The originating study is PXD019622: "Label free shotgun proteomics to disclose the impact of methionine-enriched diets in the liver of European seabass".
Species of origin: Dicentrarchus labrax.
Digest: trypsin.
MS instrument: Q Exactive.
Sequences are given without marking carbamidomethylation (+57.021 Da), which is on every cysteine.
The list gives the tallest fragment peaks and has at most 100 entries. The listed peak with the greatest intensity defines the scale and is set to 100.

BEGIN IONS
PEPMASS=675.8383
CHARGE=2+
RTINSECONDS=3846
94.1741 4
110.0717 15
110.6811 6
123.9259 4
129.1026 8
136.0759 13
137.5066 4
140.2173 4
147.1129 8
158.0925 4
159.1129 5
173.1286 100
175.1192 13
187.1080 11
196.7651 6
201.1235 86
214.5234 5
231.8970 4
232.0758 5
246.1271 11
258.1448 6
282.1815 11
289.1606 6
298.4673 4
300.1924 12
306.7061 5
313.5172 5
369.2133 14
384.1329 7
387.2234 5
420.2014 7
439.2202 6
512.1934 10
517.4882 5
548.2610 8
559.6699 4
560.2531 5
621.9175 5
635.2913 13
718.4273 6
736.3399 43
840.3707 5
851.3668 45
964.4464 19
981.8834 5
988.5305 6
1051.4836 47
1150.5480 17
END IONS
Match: SIVSLDTSQMNR (prob. 0.99)
Modifications: none | Calculated monoisotopic mass: 1349.6609 Da | Precursor error: +0.8 ppm | Bond coverage: 10 of 11 | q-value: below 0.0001 | Protein match: Alkylglycerone-phosphate synthase (agps, A0A8P4K9Y8) | Species: Dicentrarchus labrax | Neutral mass: 1349.662 Da
What each peak is:
y1-NH3	158.0925
internal VS-CO	159.1129
a2	173.1286
y1	175.1192
internal VS	187.1080
b2	201.1235
b3-H2O	282.1815
y2	289.1606
b3	300.1924
b4-H2O	369.2133
b4	387.2234
y3	420.2014
y4	548.2610
y5	635.2913
y6	736.3399
y7	851.3668
y8	964.4464
y9	1051.4836
y10	1150.5480